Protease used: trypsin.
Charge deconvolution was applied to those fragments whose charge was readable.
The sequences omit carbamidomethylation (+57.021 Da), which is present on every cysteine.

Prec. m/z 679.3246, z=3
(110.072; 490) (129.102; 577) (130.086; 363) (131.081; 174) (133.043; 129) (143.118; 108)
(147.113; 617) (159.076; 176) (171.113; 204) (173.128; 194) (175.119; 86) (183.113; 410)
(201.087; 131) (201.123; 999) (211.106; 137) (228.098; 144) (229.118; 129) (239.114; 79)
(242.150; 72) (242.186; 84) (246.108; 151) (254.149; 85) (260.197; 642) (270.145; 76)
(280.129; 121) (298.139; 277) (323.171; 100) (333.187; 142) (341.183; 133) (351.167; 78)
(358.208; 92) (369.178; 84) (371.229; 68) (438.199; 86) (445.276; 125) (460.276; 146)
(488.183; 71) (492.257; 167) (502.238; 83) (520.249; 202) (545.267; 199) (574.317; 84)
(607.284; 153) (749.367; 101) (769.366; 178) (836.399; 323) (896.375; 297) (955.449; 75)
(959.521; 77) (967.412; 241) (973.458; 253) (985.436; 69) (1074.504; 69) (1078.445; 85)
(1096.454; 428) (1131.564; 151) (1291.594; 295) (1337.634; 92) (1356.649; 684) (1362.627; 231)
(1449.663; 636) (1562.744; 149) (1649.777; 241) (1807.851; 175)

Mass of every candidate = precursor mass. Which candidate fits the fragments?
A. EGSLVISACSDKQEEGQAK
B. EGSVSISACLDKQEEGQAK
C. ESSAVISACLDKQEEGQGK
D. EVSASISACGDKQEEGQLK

D

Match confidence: 0.99
Interpreted peaks: 129.102 is y(1)-H2O; 130.086 is y(1)-NH3; 131.081 is internal-SA-CO; 133.043 is C(cam) immonium; 147.113 is y(1); 159.076 is internal-SA; 201.123 is a(2); 211.106 is b(2)-H2O; 228.098 is internal-SAS-H2O; 229.118 is b(2); 242.150 is internal-QL; 242.186 is y(2)-H2O; 246.108 is internal-SAS; 260.197 is y(2); 298.139 is b(3)-H2O; 369.178 is b(4)-H2O; 371.229 is y(3)-NH3; 445.276 is y(4); 574.317 is y(5); 959.521 is y(8); 1131.564 is y(10); 1291.594 is y(11); 1362.627 is y(12); 1449.663 is y(13); 1562.744 is y(14); 1649.777 is y(15); 1807.851 is y(17)